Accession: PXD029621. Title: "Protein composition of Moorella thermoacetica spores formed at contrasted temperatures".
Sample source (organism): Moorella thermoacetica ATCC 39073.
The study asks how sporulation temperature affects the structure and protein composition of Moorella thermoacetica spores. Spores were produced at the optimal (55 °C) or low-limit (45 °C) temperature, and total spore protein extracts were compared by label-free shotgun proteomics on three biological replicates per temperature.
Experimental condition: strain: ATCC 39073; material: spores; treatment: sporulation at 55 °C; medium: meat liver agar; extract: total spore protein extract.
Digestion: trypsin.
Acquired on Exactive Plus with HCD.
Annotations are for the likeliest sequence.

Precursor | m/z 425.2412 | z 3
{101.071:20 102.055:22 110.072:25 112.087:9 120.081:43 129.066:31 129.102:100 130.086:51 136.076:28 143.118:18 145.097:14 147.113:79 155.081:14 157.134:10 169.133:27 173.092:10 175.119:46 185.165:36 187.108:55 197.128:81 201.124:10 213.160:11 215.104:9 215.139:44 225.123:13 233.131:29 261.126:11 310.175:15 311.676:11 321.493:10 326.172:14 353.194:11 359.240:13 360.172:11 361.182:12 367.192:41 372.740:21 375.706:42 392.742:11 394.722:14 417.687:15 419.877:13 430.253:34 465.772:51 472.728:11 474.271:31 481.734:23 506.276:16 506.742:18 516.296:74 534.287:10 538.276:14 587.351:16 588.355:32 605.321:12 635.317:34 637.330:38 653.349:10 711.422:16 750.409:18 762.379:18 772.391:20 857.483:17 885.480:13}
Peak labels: y1 at 147.113, y7^2 at 372.740, y8^2 at 430.253, y9^2 at 465.772, y10^2 at 516.296, y1-H2O at 129.102, y1-NH3 at 130.086, b2-H2O at 225.123, b3-H2O at 326.172, a1 at 102.055, a2 at 215.139, immonium R-NH3 at 112.087
ID: EITADRLASGIK, probability 90%
Modified residues: none
Calculated mass: 1272.7038 Da
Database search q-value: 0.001
Observed mass: 1272.702 Da
Residues whose order the peaks leave open: E1-I2, R6-I11